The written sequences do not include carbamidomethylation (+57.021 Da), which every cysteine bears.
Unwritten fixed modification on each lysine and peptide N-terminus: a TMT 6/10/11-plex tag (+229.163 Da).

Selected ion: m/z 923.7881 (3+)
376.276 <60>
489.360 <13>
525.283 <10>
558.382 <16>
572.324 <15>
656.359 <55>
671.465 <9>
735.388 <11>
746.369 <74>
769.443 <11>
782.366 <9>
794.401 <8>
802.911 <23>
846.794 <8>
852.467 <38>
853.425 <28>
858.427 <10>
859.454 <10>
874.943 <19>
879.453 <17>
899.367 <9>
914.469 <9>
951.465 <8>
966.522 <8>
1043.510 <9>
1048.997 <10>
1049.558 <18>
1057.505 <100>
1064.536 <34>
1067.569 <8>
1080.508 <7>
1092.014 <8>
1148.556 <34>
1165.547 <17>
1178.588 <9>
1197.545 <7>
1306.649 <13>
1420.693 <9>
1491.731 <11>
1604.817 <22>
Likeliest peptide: DNIYTDINQNAITS[+79.9663]QIS[+79.9663]IK
P(correct): 0.95
Molecular formula: C108[13C]8H193N27[15N]2O44P2
Explained intensity: 37%
Neutral mass: 2768.342 Da
Peak labels:
y1	376.276
y2	489.360
y3	656.359
y4	769.443
y7	1165.547
b3	572.324
b4	735.388
b6	951.465
b8	1178.588
b9	1306.649
b10	1420.693
b11	1491.731
b12	1604.817
y3-H3PO4	558.382
y4-H3PO4	671.465
y6-H3PO4	966.522
y7-H3PO4	1067.569

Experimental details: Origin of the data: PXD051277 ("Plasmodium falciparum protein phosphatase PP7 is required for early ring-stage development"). The sample material stems from Plasmodium falciparum 3D7. Proteins were cut into peptides with trypsin. MS2 spectra: CID, acquired on Orbitrap Eclipse.